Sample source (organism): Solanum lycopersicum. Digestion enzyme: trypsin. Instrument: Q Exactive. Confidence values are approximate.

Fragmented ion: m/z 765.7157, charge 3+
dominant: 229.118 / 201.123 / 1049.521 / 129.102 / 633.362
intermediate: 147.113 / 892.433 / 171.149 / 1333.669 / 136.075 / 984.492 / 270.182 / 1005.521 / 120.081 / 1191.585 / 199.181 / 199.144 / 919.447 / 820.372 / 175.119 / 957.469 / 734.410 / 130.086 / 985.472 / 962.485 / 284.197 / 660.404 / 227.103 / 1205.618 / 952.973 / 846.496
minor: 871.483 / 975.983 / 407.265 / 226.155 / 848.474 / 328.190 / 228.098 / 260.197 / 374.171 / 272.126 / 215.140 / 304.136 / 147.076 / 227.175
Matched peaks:
y1 147.113
y2 260.197
y3 407.265
y5 633.362
y6 734.410
y8 962.485
y9 1049.521
y11 1205.618
y17 2+ 984.492
b2 229.118
b3 328.190
y1-H2O 129.102
y1-NH3 130.086
a2 201.123
internal PK 226.155
internal PE 227.103
internal M(+15.99)GV 304.136
internal PEF 374.171
imm. F 120.081
Assignment: VEVPKDFQM(+15.99)GVSNNTPEFLK
Conf.: firm, 99%
Elemental formula: C102H159N25O33S | Theoretical neutral mass: 2294.1253 Da | Precursor error: -0.0 ppm | Share of listed intensity explained: 61% | Backbone bonds with an ion: 10 of 19 | Protein's organism: Solanum lycopersicum | Precursor neutral mass: 2294.125 Da | Order taken from the database: V1-E2, P4-M9, G10-V11, P16-E17